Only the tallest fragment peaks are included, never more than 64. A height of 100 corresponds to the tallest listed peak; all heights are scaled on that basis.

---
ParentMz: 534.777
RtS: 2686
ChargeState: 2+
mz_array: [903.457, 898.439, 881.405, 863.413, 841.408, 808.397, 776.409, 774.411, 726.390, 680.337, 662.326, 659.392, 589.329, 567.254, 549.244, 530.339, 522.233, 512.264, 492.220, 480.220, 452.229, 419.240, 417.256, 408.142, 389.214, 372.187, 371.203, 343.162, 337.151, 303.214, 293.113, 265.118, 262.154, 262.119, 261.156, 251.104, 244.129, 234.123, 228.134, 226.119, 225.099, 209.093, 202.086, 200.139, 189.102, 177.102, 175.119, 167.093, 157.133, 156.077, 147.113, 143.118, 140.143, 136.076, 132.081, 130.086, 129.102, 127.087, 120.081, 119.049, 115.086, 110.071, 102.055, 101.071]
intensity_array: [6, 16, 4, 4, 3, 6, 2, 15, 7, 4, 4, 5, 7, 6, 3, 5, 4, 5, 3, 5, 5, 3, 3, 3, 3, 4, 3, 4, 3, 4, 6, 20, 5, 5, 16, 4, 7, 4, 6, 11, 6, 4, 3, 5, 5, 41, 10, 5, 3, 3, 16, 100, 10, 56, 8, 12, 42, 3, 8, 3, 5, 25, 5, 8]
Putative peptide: (+57.02)-LGDHSLQNK
Confidence: high, 85%
Close rivals: nothing close
PTMs: carbamidomethylation on the N-terminus
Share of listed intensity explained: 52%
Protein's organism: Homo sapiens
Neutral mass: 1067.539 Da
Residues the ladder does not order: none
Assigned peaks:
m/z 147.113: y1
m/z 261.156: y2
m/z 389.214: y3
m/z 589.329: y5
m/z 726.390: y6
m/z 898.439: y8
m/z 228.134: b2
m/z 343.162: b3
m/z 480.220: b4
m/z 567.254: b5
m/z 680.337: b6
m/z 808.397: b7
m/z 129.102: y1-H2O
m/z 130.086: y1-NH3
m/z 244.129: y2-NH3
m/z 371.203: y3-H2O
m/z 372.187: y3-NH3
m/z 881.405: y8-NH3
m/z 549.244: b5-H2O
m/z 662.326: b6-H2O
m/z 143.118: a1
m/z 200.139: a2
m/z 452.229: a4
m/z 225.099: HS internal
m/z 101.071: immonium Q
m/z 110.071: immonium H

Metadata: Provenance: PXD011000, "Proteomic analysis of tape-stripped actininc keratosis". The sample was sourced from Homo sapiens. The sample: material: skin stratum corneum (tape strip); clinical group: actinic keratosis lesion. Peptides were generated by digestion with trypsin. The peptide ions were fragmented by HCD; the mass spectrometer was Q Exactive.